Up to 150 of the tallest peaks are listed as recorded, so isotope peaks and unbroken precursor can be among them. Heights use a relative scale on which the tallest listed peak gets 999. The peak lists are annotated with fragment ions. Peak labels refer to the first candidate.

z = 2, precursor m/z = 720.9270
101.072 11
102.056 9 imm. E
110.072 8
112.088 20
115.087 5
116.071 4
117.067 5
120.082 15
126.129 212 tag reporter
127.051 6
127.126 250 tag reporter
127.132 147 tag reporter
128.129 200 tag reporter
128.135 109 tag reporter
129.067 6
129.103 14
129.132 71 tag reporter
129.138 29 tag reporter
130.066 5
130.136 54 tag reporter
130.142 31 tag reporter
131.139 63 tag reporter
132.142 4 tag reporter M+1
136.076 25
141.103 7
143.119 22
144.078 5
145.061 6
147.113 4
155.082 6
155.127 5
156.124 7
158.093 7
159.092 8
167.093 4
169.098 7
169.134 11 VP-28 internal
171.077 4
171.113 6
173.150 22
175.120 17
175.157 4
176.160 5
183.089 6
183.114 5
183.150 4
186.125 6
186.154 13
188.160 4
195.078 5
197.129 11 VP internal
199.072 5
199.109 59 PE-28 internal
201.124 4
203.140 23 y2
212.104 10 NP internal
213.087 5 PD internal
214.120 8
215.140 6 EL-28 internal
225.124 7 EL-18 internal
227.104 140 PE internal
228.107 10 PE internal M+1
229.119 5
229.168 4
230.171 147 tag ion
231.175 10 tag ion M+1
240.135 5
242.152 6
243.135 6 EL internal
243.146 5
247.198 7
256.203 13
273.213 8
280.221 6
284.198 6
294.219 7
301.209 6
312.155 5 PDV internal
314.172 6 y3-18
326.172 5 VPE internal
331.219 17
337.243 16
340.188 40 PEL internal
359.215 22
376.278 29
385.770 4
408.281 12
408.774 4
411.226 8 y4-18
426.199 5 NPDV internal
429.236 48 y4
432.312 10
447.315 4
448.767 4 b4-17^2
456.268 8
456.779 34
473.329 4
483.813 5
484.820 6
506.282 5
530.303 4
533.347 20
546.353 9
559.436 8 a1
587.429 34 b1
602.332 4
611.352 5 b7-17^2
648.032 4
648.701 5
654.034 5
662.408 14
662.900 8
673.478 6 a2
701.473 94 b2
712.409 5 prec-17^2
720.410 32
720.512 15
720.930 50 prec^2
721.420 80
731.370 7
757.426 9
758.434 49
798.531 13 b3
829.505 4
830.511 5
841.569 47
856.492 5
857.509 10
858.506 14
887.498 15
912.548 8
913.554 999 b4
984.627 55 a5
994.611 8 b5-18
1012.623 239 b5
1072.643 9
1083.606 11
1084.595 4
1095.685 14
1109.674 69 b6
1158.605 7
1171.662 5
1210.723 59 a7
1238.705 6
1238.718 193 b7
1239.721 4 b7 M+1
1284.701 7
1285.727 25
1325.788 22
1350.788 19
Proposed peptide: [+229.1629]-K[+229.1629]NPDVPELA (confidence 0.99)
Modified residues: a TMT 6/10/11-plex tag on the N-terminus and a TMT 6/10/11-plex tag on K1 | Elemental formula: C59[13C]8H111N13[15N]2O19 | Monoisotopic mass: 1439.8390 Da | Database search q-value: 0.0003 | Source protein: Argininosuccinate lyase (argH, Q0K7M0) | Protein positions: 292-300 | Residues whose order the peaks leave open: L8-A9

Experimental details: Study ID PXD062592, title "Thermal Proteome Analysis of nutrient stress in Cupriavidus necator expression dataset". organism=Cupriavidus necator H16. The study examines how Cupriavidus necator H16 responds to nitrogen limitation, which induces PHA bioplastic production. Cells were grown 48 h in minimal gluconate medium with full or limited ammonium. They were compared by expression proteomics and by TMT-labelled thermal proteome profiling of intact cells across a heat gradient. Sample conditions: strain: H16; material: cells. The protease used was trypsin. The measurements were made on Q Exactive. Peaks come from MaxQuant's processed lists, in which most multiply charged fragments are given as 1+.